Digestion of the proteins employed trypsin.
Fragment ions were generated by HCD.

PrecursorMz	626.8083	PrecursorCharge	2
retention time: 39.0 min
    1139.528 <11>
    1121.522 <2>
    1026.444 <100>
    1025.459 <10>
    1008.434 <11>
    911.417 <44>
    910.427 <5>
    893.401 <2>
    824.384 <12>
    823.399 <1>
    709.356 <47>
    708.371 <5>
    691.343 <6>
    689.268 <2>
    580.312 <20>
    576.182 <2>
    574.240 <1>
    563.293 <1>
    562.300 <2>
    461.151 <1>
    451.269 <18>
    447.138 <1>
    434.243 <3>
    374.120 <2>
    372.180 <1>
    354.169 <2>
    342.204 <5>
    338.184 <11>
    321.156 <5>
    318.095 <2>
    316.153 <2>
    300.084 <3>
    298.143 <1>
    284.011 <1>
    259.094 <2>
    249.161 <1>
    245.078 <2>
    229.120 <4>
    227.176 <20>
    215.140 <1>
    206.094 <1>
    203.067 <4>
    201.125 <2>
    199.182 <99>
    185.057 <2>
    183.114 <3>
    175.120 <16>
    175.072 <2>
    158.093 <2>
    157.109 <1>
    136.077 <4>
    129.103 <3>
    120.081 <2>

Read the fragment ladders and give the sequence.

A neutral mass of 1251.602 Da follows from the precursor at m/z 626.8083 with charge 2+.

y series, read from the C-terminus, beginning at water plus a proton (19.018):
y1 175.120: +156.102 = R
y2 338.184: +163.064 = Y
y3 451.269: +113.085 = L/I
y4 580.312: +129.043 = E
y5 709.356: +129.044 = a mass that would fit E
y6 824.384: +115.028 = D
y7 911.417: +87.033 = S
y8 1026.444: +115.027 = D
y9 1139.528: +113.084 = L/I
The last y ion falls 113.08 short of MH+, which corresponds to L/I

b series (read from the N-terminus; start 1.007, a proton):
b2 227.176: +226.169 = a mass that would fit L/I + L/I
b3 342.204: +115.028 = D

Together the steps give LLDSD{129.044}ELYR, with each open stretch written as its mass. Each L may be isoleucine.

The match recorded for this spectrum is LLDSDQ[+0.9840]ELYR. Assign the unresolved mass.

Q[+0.9840] accounts for the 129.044 gap (calc. 129.043).
The whole peptide comes to 1251.598 Da, against 1251.602 measured.

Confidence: almost certain, 99%
Peak annotations: immonium Y 136.077, y1-H2O 157.109, y1-NH3 158.093, DS-CO internal 175.072, y1 175.120, DS-H2O internal 185.057, a2 199.182, LD-CO internal 201.125, DS internal 203.067, b2 227.176, LD internal 229.120, DQ[+0.9840] internal 245.078, Q[+0.9840]E internal 259.094, LDS-H2O internal 298.143, DSD-H2O internal 300.084, LDS internal 316.153, DSD internal 318.095, y2-NH3 321.156, y2 338.184, b3 342.204, Q[+0.9840]EL-H2O internal 354.169, Q[+0.9840]EL internal 372.180, DQ[+0.9840]E internal 374.120, y3-NH3 434.243, DSDQ[+0.9840] internal 447.138, y3 451.269, SDQ[+0.9840]E internal 461.151, y4-H2O 562.300, y4 580.312, y5-H2O 691.343, y5 709.356, y6 824.384, y7-H2O 893.401, y7 911.417, y8-H2O 1008.434, y8 1026.444, y9-H2O 1121.522, y9 1139.528